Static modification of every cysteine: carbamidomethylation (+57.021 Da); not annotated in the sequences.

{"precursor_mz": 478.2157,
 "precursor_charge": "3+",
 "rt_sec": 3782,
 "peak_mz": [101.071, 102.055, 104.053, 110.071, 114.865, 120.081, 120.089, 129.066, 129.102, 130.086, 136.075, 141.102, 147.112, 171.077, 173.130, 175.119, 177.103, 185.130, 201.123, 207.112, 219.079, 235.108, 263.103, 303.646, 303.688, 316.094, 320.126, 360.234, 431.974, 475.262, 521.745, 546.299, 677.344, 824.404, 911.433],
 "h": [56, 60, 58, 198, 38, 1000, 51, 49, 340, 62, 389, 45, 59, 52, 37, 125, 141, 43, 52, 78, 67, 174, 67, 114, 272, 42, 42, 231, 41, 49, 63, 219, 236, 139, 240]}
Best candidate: AGFDMSFMADKGR, probability 99%
Molecular formula: C61H93N17O19S2; Calculated mass: 1431.6275 Da; Mass error: -1.6 ppm; Share of listed intensity explained: 59%; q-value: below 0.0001; Source protein: ATP phosphoribosyltransferase (hisG, Q8DTQ6); Measured neutral mass: 1431.625 Da; Order taken from the database: A1-G2, F3-D4, K11-G12
Peak assignments: 175.119 [y1 +R], 360.234 [y3 +KG], 475.262 [y4 +D], 546.299 [y5 +A], 677.344 [y6 +M], 824.404 [y7 +F], 911.433 [y8 +S], 521.745 [y9 2+ +M], 129.066 [b2 +AG], 101.071 [a2], 207.112 [int SF-CO], 219.079 [int MS], 235.108 [int SF], 263.103 [int FD], 320.126 [int GFD], 104.053 [M immonium], 120.081 [F immonium]

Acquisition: Sample species: Streptococcus mutans serotype C. The proteins were cleaved with trypsin. Instrument | Q Exactive HF.